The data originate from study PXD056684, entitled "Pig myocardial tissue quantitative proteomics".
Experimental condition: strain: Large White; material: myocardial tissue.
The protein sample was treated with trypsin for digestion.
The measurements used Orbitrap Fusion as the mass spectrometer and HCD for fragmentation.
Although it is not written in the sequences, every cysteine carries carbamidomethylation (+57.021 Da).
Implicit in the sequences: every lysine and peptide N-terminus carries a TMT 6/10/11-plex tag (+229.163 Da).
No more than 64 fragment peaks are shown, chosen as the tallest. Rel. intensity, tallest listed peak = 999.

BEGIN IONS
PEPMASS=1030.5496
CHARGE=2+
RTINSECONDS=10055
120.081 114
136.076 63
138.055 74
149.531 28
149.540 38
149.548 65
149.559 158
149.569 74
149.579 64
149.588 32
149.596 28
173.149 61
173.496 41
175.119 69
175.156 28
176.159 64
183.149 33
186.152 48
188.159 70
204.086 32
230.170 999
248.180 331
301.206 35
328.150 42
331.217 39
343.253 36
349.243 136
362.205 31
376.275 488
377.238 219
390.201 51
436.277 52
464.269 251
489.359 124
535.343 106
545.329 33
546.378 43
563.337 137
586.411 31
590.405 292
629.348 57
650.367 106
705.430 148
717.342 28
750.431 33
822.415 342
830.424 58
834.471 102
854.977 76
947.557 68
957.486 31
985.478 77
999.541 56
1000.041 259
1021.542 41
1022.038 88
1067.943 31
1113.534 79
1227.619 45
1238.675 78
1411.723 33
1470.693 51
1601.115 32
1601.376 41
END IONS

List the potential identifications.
{"FSVSGDYQLEDTLK": "almost certain"}

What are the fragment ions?
y1 (376.275); y2 (489.359); y3 (590.405); y4 (705.430); y5 (834.471); y6 (947.557); y8 (1238.675); b1 (377.238); b2 (464.269); b3 (563.337); b4 (650.367); b6 (822.415); b7 (985.478); b8 (1113.534); b11 (1470.693); b3-18 (545.329); a1 (349.243); a2 (436.277); a3 (535.343); a7 (957.486); precursor-18(2+) (1021.542); precursor-17(2+) (1022.038); F immonium (120.081); Y immonium (136.076); intact tag (230.170)

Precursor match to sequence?
m/z calculated: 1030.5512. Resulting error: -1.6 ppm.

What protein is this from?
Serpin domain-containing protein (A0A4X1SG20), residues 319 to 332 (shared; other genes: 3).

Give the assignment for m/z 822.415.
The signal at m/z 822.415 corresponds to b6, namely the first 6 residues (FSVSGD), charge 1+.

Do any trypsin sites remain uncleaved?
Missed sites: 0.